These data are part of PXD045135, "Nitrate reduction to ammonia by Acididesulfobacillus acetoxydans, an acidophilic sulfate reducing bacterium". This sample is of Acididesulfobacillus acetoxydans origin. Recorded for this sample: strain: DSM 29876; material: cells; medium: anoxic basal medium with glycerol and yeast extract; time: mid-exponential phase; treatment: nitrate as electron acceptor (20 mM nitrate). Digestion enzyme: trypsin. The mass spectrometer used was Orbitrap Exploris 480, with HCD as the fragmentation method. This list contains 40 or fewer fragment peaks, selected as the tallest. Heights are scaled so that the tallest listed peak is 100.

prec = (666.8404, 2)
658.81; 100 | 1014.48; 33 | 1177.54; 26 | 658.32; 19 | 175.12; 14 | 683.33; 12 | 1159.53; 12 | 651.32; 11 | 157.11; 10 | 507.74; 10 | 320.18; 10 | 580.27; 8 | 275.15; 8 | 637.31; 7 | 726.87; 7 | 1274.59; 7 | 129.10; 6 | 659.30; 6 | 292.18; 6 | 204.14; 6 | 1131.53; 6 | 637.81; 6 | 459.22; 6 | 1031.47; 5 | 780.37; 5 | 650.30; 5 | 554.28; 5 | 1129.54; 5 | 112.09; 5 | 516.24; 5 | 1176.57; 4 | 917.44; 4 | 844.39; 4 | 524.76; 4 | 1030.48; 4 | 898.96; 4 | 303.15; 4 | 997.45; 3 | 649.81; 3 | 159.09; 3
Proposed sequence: RQEGGSQTWVGK, probable, 90%
Modifications: none; Formula: C56H89N19O19; Calculated monoisotopic mass: 1331.6582 Da; Mass error: +6.0 ppm; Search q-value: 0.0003; Protein match: Conserved protein (DEACI_2841, A0A8S0W416); Position in protein: 45-56; Taxon: Acididesulfobacillus acetoxydans; Measured neutral mass: 1331.666 Da
Assignments: imm(R-NH3) 112.09; y1-H2O 129.10; imm(W) 159.09; y2 204.14; y10-NH3²⁺ 516.24; y10²⁺ 524.76; y11-NH3²⁺ 580.27; precursor-NH3²⁺ 658.32; b8 844.39; b9 1030.48; y10-NH3 1031.47; b10 1129.54; y11 1176.57
Probable second peptide in the scan: RYPHEFSGGQR (2+), giving y1 175.12; b2 320.18; b4 554.28; y6 651.32; b5 683.33; y7 780.37; y9 1014.48; b10 1159.53; y10 1177.54